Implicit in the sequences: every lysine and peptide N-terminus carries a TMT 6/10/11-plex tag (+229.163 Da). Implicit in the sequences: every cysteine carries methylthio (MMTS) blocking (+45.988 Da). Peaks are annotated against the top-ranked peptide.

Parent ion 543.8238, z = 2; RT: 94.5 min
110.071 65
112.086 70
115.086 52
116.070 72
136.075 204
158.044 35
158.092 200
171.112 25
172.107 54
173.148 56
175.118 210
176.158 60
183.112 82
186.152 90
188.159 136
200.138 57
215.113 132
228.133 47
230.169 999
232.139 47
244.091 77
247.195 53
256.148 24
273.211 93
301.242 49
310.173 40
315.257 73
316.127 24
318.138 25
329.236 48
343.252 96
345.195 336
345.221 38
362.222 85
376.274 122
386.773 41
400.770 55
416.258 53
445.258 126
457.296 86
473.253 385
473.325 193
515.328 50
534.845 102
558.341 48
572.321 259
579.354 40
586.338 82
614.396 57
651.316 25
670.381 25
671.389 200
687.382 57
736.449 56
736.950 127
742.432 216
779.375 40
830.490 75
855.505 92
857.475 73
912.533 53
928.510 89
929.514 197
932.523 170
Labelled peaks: 175.118 = y1 +R; 232.139 = y2 +G; 345.221 = y3 +L; 416.258 = y4 +A; 515.328 = y5 +V; 614.396 = y6 +V; 345.195 = b1 +D; 473.253 = b2 +Q; 572.321 = b3 +V; 671.389 = b4 +V; 742.432 = b5 +A; 855.505 = b6 +L; 912.533 = b7 +G; 158.092 = y1-NH3; 215.113 = y2-NH3; 445.258 = a2; 112.086 = R-NH3 immonium; 230.169 = cleaved tag
First choice: DQVVALGR (firm)
Modified residues: only the fixed ones | Elemental formula: C44[13C]4H84N13[15N]O14 | Calculated mass: 1085.6396 Da | Precursor mass error: -6.0 ppm | Intensity explained: 51% | Cleavages seen: 7 of 7 | Order taken from the database: none

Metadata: The study's record names Mus musculus and Rattus norvegicus. The digestion used trypsin. The mass spectrometer used for acquisition was Q Exactive HF.